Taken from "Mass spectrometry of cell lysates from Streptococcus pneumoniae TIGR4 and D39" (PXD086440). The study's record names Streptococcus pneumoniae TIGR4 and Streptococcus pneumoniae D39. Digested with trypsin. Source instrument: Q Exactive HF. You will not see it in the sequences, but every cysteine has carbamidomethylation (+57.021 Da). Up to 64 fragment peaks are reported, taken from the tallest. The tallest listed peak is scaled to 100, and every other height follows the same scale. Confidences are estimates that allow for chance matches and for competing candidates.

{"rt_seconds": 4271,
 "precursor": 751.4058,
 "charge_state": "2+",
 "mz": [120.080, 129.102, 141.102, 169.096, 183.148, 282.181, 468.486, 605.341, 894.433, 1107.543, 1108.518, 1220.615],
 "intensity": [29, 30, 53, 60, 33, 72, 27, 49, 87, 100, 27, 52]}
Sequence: APIINVSSDFSPVR (90%)
Modifications: none; Chemical formula: C67H108N18O21; Calculated mass: 1500.7936 Da; Share of listed intensity explained: 81%; Protein match: Sucrose operon repressor (scrR, A0A0H2ZNG0); Residues: 203-216; Organism: Streptococcus pneumoniae; Neutral mass: 1500.797 Da
Fragment ions: immonium F 120.080, a2 141.102, b2 169.096, b3 282.181, y5 605.341, y8 894.433, y10 1107.543, y11 1220.615